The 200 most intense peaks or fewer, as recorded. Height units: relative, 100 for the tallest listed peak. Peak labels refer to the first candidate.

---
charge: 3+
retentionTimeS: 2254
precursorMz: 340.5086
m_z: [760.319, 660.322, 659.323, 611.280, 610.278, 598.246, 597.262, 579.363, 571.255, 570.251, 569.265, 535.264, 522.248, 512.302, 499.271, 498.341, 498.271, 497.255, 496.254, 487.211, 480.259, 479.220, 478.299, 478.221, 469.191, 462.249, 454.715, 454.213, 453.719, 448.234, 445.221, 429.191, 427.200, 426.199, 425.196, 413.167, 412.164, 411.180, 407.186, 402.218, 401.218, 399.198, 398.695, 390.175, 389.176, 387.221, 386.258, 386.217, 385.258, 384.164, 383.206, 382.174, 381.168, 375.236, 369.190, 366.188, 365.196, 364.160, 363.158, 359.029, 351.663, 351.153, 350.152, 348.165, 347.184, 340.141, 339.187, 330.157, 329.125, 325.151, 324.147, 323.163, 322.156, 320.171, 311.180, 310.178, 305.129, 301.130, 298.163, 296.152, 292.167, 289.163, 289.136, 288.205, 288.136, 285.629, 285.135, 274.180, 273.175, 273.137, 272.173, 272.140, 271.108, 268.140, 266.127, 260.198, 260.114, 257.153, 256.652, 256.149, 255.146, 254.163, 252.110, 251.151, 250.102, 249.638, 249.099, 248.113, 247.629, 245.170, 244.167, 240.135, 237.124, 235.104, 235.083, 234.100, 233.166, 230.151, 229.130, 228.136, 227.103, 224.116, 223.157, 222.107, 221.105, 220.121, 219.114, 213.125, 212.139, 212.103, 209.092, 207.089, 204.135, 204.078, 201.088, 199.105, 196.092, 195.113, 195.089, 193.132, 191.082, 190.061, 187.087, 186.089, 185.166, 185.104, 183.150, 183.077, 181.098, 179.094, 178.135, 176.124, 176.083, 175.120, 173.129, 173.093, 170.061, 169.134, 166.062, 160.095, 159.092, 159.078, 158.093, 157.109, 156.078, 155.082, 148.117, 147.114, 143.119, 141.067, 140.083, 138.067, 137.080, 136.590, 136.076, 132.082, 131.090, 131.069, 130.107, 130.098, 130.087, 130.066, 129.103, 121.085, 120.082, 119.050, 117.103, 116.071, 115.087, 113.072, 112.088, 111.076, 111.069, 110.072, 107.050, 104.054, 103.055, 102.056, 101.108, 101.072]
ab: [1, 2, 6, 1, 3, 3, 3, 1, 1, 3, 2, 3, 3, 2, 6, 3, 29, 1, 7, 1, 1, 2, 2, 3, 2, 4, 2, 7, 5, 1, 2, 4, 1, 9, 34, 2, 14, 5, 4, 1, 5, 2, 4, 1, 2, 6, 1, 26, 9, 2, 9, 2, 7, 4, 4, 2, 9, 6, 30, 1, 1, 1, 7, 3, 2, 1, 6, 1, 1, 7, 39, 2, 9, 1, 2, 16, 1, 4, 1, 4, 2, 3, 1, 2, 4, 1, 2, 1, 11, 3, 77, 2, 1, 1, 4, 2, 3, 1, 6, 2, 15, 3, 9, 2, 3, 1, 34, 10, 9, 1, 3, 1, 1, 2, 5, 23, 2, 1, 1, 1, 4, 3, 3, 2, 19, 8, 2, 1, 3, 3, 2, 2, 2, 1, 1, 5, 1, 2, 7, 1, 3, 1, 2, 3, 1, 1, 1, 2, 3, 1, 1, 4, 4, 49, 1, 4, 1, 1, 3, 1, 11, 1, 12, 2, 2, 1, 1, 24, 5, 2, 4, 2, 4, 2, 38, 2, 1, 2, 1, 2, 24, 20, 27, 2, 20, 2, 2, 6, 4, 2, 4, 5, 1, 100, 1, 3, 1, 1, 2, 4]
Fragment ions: y1 at 175.12 | y2 at 272.17 | y2²⁺ at 136.59 | y3 at 401.22 | y4 at 498.27 | y4²⁺ at 249.64 | y5²⁺ at 298.16 | b2 at 324.15 | b3 at 425.20 | b4 at 522.25 | y1-H2O at 157.11 | y1-NH3 at 158.09 | y2-H2O at 254.16 | y2-NH3 at 255.15 | y3-H2O at 383.21 | y4-H2O at 480.26 | y5-H2O²⁺ at 289.16 | b3-H2O at 407.19 | a2 at 296.15 | imm. E at 102.06 | imm. H at 110.07 | imm. R-NH3 at 112.09 | imm. W at 159.09 | imm. H iso1 at 111.08 | imm. W iso1 at 160.10 | y1 iso1 at 176.12 | y2-NH3 iso1 at 256.15 | y2 iso1 at 273.18 | y2 iso2 at 274.18 | b2 iso1 at 325.15 | y3 iso1 at 402.22 | b3 iso1 at 426.20 | b3 iso2 at 427.20 | y4 iso1 at 499.27
Best match: HWTPPEPR
Confidence: 99%
Chemical formula: C47H66N14O12 | Calculated monoisotopic mass: 1018.4985 Da | Precursor error: +5.4 ppm | Cleavages seen: 6 of 7 | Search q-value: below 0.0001 | Source protein: dihydroxy-acid dehydratase (ILV3, Q5AJY2) | Neutral mass: 1018.504 Da | Stretches of unproven order: H1-W2

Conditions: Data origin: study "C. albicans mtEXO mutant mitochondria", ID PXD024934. Sample species: Candida albicans. Recorded for this sample: material: isolated mitochondria; extract: FASP trypsin digest. The digestion used trypsin. These are HCD spectra acquired on LTQ Orbitrap Elite.